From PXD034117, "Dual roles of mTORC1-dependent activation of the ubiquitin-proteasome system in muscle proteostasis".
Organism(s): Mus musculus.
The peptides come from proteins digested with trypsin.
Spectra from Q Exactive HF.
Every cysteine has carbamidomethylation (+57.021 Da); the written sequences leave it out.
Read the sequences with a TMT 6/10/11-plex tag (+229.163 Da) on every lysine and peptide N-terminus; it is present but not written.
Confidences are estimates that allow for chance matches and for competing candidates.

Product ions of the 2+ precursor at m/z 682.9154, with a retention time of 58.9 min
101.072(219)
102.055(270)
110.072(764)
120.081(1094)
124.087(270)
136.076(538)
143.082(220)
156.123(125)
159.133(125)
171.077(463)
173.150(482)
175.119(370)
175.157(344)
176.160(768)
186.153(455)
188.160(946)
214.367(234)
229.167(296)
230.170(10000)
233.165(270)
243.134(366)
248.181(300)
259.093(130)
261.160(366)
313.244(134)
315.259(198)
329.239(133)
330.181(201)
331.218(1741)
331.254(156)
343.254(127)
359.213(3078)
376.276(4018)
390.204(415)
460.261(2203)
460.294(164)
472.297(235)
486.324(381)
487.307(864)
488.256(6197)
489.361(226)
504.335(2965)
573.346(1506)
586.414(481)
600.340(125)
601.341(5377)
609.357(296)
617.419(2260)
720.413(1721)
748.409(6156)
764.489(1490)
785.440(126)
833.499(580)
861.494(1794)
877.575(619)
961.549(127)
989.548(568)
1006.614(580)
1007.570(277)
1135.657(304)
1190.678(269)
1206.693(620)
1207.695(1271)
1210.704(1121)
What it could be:
- EELFIQK | 0.99
Chemical formula: C58[13C]8H107N11[15N]2O17
Calculated mass: 1363.8117 Da
Error: +3.3 ppm
Explained intensity: 81%
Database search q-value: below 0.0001
Protein match: Serine/threonine-protein phosphatase 2A 56 kDa regulatory subunit (Ppp2r5d, Q7TNL5)
Location: 108-114
Measured neutral mass: 1363.816 Da
Peaks accounted for: immonium Q 101.072 | immonium E 102.055 | immonium F 120.081 | cleaved tag 230.170 | internal LF-CO 233.165 | internal EL 243.134 | internal LF 261.160 | a1 331.218 | b1 359.213 | y1 376.276 | internal ELF 390.204 | a2 460.261 | y2-H2O 486.324 | y2-NH3 487.307 | b2 488.256 | y2 504.335 | a3 573.346 | b3 601.341 | y3 617.419 | a4 720.413 | b4 748.409 | y4 764.489 | a5 833.499 | b5 861.494 | y5 877.575 | b6 989.548 | y6 1006.614